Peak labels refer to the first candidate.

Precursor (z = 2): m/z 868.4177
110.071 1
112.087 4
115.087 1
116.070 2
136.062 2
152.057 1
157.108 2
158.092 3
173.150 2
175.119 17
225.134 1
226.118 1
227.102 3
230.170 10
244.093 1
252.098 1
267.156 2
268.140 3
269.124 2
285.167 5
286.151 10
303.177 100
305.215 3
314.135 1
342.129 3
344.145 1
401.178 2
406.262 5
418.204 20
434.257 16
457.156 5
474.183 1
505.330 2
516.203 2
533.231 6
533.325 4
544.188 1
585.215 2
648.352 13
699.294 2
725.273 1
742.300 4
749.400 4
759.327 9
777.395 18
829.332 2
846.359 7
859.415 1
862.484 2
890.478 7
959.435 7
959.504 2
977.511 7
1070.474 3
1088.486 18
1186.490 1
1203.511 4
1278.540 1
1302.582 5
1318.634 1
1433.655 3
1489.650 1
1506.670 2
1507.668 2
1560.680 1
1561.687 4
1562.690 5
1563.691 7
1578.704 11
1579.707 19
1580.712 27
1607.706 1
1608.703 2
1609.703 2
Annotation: 112.087 is R-NH3 immonium, 157.108 is y1-H2O, 158.092 is y1-NH3, 175.119 is y1, 227.102 is internal PE, 244.093 is internal DQ, 285.167 is y2-H2O, 286.151 is y2-NH3, 303.177 is y2, 305.215 is whole tag, 314.135 is internal SPE, 342.129 is internal PED, 344.145 is internal VDE, 401.178 is y3-NH3, 406.262 is a1, 418.204 is y3, 434.257 is b1, 457.156 is internal PEDD, 505.330 is a2, 516.203 is y4-NH3, 533.231 is y4, 533.325 is b2, 585.215 is internal PEDDQ, 648.352 is b3, 742.300 is y6-NH3, 749.400 is a4, 759.327 is y6, 777.395 is b4, 829.332 is y7-NH3, 846.359 is y7, 859.415 is prec-H2O²⁺, 862.484 is a5, 890.478 is b5, 959.435 is y8, 959.504 is b6-H2O, 977.511 is b6, 1070.474 is y9-H2O, 1088.486 is y9, 1186.490 is y10-NH3, 1203.511 is y10, 1302.582 is y11, 1318.634 is b9, 1433.655 is b10
Possible peptides:
1. [+304.2071]-EVDEISPEDDQR - firm, 99%
Chemical formula: C65[13C]7H115N17[15N]2O30
Calculated monoisotopic mass: 1734.8233 Da
Share of listed intensity explained: 73%
From protein: RNA-binding protein 15 (RBM15, Q96T37)
Protein positions: 360-371
Organism: Homo sapiens
Order not fixed by the main ion series: P7-E8

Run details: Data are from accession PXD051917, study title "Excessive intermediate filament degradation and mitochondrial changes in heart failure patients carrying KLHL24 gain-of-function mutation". Sample source (organism): Homo sapiens. Protease used: trypsin. The spectra come from Orbitrap Exploris 480, and fragmentation was by HCD.